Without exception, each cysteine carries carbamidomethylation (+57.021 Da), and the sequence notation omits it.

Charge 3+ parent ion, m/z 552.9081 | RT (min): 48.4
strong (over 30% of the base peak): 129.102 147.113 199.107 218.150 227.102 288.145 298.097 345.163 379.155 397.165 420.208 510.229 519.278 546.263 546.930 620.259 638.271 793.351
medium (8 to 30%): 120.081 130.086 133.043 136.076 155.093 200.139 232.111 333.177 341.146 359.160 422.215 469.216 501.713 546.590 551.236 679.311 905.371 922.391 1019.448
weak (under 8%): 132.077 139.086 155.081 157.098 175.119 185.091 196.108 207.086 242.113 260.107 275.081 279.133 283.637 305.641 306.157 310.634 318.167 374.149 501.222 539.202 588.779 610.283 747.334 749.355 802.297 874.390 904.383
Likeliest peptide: HCVPGSPENCVSDAK
P(correct): 0.99
Mods: only the fixed ones
Molecular formula: C66H105N21O25S2
Matched intensity: 76%
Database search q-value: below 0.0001
Protein: EGF-like domain-containing protein (NEMVEDRAFT_v1g232062, A7RNR1)
Taxon: Nematostella vectensis
Interpreted peaks: 397.165 = b3+ | 218.150 = y2+ | 620.259 = b6-H2O+ | 298.097 = b2+ | 793.351 = y7+ | 129.102 = y1-H2O+ | 638.271 = b6+ | 379.155 = b3-H2O+ | 510.229 = y9++ | 227.102 = internal PE | 420.208 = y4+ | 519.278 = y5+ | 147.113 = y1+ | 199.107 = internal PE-CO | 679.311 = y6+ | 551.236 = b5+ | 922.391 = y8+ | 130.086 = y1-NH3+ | 501.713 = y9-NH3++ | 1019.448 = y9+ | 341.146 = internal PEN | 200.139 = y2-H2O+ | 333.177 = y3+ | 133.043 = C(cam) immonium | 905.371 = y8-NH3+ | 359.160 = b7-H2O++ | 232.111 = internal CV-CO | 275.081 = internal NC | 155.081 = internal PG | 260.107 = internal CV | 310.634 = b6-H2O++ | 374.149 = internal NCV | 185.091 = internal SP | 501.222 = y9-H2O++ | 904.383 = y8-H2O+ | 242.113 = internal PGS | 157.098 = internal SP-CO

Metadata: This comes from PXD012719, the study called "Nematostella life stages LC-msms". Biological source: Nematostella vectensis. The proteins had been digested by trypsin. The measurements used Q Exactive as the mass spectrometer and HCD for fragmentation.